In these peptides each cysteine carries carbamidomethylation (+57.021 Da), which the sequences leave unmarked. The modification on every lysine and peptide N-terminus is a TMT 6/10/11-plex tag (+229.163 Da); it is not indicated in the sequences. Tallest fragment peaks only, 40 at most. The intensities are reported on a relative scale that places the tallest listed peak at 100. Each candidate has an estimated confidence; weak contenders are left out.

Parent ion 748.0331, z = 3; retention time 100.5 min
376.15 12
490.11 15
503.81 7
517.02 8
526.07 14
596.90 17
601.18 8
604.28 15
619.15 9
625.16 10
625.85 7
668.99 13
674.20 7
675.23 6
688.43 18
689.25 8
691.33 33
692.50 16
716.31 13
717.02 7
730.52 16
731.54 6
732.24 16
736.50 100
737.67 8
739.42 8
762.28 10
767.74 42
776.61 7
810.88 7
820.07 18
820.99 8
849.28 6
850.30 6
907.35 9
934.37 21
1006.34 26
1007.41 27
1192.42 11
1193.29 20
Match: SSDSWDVWGSGSASNNK
Confidence in the match: 0.99
Modified residues: only the fixed ones; Error: +3.2 ppm; Bonds covered: 11 of 16; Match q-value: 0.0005; Organism: Mus musculus
Peak assignments: 376.15 y1, 490.11 y2, 503.81 b7 2+, 526.07 y9 2+, 596.90 b8 2+, 604.28 y3, 619.15 y10 2+, 625.16 b9 2+, 668.99 b10 2+, 674.20 y4-NH3, 688.43 b11-H2O 2+, 691.33 y4, 692.50 y4 13C, 732.24 b12-H2O 2+ or b12-NH3 2+, 762.28 y5, 767.74 b13-H2O 2+, 810.88 b14-H2O 2+, 820.07 b14 2+, 849.28 y6, 907.35 b6, 934.37 b16 2+, 1006.34 b7, 1192.42 b8

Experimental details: The study's record names Homo sapiens and Mus musculus. Sample conditions: material: hippocampus; tmt channels: Ubqln2 knockout and wild type littermates mixed; method: TMT10-plex SPS-MS3, Orbitrap Fusion; fraction: 7. For digestion, trypsin was used. Fragmentation method: CID. MS2 resolution: low (0.5 m/z tolerance).